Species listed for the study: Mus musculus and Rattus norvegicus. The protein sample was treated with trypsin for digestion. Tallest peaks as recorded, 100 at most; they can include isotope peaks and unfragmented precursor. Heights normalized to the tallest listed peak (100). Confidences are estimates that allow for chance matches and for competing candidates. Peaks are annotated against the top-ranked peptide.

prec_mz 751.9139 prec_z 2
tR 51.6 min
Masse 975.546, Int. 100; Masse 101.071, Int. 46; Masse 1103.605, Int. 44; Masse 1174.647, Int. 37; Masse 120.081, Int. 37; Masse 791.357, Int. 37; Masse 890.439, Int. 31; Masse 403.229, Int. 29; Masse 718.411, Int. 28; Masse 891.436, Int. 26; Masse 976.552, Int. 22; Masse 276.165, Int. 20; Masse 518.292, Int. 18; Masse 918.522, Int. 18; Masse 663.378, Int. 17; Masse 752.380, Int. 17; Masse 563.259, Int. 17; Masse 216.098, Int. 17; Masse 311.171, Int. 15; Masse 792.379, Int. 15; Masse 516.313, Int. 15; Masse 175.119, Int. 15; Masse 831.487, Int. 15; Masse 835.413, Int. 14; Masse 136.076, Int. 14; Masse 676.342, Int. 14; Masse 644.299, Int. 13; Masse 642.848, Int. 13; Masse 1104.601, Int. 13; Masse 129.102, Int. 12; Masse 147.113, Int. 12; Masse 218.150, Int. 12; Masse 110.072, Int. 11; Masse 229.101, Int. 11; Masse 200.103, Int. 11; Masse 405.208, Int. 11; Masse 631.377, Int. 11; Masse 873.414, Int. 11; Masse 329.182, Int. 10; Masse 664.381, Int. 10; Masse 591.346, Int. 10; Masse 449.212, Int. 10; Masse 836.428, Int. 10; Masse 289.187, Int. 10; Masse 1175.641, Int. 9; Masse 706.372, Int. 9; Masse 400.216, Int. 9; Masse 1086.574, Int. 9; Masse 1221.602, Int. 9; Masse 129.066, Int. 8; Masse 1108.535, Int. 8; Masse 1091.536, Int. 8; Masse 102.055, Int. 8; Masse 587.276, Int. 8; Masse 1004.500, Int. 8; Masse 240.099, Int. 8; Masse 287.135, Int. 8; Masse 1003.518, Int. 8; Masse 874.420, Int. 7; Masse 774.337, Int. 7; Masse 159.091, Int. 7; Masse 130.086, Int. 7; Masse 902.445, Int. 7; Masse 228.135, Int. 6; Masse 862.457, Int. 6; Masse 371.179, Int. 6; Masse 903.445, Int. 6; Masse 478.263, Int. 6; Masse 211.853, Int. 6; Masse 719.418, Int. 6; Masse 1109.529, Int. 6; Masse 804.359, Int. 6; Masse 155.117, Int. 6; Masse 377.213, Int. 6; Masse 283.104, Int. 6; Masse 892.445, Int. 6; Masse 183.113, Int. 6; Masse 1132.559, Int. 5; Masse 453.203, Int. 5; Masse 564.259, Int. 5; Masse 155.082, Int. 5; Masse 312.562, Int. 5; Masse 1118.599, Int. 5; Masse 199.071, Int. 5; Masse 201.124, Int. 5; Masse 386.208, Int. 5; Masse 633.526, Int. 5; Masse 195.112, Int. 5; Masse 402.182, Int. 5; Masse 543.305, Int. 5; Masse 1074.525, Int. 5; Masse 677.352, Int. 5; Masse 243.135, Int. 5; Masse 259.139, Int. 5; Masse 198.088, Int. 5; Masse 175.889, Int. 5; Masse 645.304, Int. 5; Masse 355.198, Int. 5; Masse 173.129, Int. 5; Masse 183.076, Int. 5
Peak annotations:
mz,ion
175.119,y1 +R
276.165,y2 +T
405.208,y3 +E
518.292,y4 +L
631.377,y5 +I
718.411,y6 +S
831.487,y7 +L
918.522,y8 +S
975.546,y9 +G
1103.605,y10 +Q
1174.647,y11 +A
201.124,b2 +LS
329.182,b3 +Q
400.216,b4 +A
259.139,y2-NH3
1086.574,y10-NH3
543.305,y10-H2O 2+
642.848,y12-H2O 2+
183.113,b2-H2O
311.171,b3-H2O
173.129,a2
287.135,internal SQA
101.071,imm(Q)
102.055,imm(E)
719.418,y6 iso1
976.552,y9 iso1
1104.601,y10 iso1
1175.641,y11 iso1
Best hit: LSQAQGSLSILETR
Match probability: 99%
Elemental formula: C63H111N19O23
Monoisotopic mass: 1501.8100 Da
Precursor error: +2.1 ppm
Share of listed intensity explained: 41%
Backbone bonds with an ion: 12 of 13
From protein: Immunoglobulin superfamily member 3 (Igsf3, A0A8I6AJX2)
Position in protein: 839-852
Organism: Rattus norvegicus
Neutral mass: 1501.813 Da
Stretches of unproven order: L1-S2